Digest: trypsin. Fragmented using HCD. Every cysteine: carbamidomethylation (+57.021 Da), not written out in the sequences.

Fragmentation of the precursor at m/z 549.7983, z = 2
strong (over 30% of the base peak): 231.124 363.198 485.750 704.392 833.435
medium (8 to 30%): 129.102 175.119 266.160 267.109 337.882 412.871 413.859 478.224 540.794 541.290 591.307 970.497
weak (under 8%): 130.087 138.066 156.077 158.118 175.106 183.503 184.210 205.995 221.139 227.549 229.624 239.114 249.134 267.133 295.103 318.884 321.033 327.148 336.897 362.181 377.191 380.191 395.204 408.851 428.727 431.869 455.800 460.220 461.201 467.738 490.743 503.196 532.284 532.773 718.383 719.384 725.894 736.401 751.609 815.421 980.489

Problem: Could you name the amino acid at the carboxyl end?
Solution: Arginine, symbol R.

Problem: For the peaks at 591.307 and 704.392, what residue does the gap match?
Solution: They sit 113.085 apart, and that matches leucine or isoleucine (L/I) (residue mass 113.084).

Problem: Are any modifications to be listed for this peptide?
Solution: The answer is yes: deamidation on N6.

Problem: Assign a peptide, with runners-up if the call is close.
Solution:
#1 KHELLN[Deamidated]STR (confidence 99%)

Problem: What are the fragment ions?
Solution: 175.119: y1; 239.114: internal HE-28; 249.134: b2-17; 266.160: b2; 267.109: internal HE; 362.181: internal HEL-18; 363.198: y3; 377.191: b3-18; 380.191: internal HEL; 395.204: b3; 461.201: y4-17; 478.224: y4; 485.750: y8^2+; 540.794: prec-18^2+; 541.290: prec-17^2+; 591.307: y5; 704.392: y6; 718.383: b6-18; 736.401: b6; 815.421: y7-18; 833.435: y7; 970.497: y8

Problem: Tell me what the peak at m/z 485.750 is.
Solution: The ion y8^2+ accounts for m/z 485.750: the last 8 residues (HELLNSTR), charge 2+.